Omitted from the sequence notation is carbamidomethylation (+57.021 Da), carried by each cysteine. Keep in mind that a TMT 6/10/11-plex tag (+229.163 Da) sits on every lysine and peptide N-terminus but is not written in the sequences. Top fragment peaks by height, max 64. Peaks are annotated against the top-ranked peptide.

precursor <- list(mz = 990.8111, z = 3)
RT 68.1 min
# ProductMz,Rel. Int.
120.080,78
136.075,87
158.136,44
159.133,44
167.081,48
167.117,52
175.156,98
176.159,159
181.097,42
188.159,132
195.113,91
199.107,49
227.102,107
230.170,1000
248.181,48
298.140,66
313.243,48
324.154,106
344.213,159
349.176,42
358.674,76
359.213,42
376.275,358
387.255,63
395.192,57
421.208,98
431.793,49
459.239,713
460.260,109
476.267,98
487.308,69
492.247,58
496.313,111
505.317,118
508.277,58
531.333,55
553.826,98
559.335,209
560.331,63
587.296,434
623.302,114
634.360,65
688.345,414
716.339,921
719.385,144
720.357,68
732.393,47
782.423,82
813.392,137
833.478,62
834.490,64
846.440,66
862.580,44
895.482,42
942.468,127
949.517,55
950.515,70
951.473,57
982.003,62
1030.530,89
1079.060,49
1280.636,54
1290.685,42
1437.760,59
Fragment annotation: 120.080 -> Imm-F | 167.117 -> internal-PP-CO | 195.113 -> internal-PP | 199.107 -> internal-EP-CO | 227.102 -> internal-EP | 230.170 -> intact tag | 298.140 -> internal-PEA | 324.154 -> internal-EPP | 344.213 -> b1 | 376.275 -> y1 | 395.192 -> internal-PPEA | 421.208 -> internal-EPPP | 431.793 -> y3++ | 459.239 -> b2 | 487.308 -> y2-H2O | 492.247 -> internal-PPPEA | 496.313 -> y4++ | 505.317 -> y2 | 508.277 -> internal-PPEAL | 553.826 -> y5++ | 587.296 -> b3 | 623.302 -> internal-PPEALD | 688.345 -> a4 | 716.339 -> b4 | 719.385 -> y8-H3PO4++ | 813.392 -> b5 | 862.580 -> y3 | 982.003 -> y13-H3PO4++ | 1030.530 -> y14-H3PO4++ | 1079.060 -> y15-H3PO4++ | 1290.685 -> y7-H3PO4 | 1437.760 -> y8-H3PO4
Possible peptides:
- NDQEPPPEALDFS(ph)DDEKEK | 99%
Intensity explained: 72% | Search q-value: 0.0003 | Protein's organism: Homo sapiens | Neutral mass: 2969.411 Da | Stretches of unproven order: P6-D14

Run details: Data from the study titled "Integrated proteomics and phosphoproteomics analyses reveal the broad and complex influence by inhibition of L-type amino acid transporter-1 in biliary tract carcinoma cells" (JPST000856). The sample originates from Homo sapiens. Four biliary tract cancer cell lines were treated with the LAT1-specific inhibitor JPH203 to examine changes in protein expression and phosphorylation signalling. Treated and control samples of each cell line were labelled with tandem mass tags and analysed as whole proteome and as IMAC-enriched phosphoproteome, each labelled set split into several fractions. The sample: strain: KKU-100; material: biliary tract cancer cells; extract: IMAC phosphopeptide enrichment. The protein sample was treated with trypsin for digestion. The mass spectrometer was Q Exactive.